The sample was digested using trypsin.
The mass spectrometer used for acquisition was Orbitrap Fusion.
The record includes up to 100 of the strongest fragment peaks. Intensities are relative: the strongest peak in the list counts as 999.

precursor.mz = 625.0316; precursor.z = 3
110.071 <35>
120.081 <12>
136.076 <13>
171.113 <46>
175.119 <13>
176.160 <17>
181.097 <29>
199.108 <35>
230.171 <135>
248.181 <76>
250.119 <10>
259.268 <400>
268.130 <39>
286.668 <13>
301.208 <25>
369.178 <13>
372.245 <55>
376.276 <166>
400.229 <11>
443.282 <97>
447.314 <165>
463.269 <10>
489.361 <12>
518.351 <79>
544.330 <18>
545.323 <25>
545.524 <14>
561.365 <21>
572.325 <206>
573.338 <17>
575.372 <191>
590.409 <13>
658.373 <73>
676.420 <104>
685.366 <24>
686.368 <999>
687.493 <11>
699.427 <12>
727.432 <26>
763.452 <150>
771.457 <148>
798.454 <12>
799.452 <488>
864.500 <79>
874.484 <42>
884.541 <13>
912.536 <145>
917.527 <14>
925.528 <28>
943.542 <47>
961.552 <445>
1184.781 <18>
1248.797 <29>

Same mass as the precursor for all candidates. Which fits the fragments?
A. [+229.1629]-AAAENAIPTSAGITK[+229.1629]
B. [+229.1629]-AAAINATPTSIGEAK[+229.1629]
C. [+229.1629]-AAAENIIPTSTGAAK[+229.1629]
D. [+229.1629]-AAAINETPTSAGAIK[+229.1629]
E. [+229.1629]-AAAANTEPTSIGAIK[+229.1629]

Candidate C: [+229.1629]-AAAENIIPTSTGAAK[+229.1629].

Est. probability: 0.99
Fragment assignments:
PT-CO internal 171.113
PT-H2O internal 181.097
PT internal 199.108
intact tag 230.171
b1 301.208
b2 372.245
y1 376.276
b3 443.282
y2 447.314
y3 518.351
a4 544.330
b4 572.325
y4 575.372
a5 658.373
y5 676.420
b5 686.368
y6 763.452
a6 771.457
b6 799.452
y7 864.500
a7 884.541
b7 912.536
y8-H2O 943.542
y8 961.552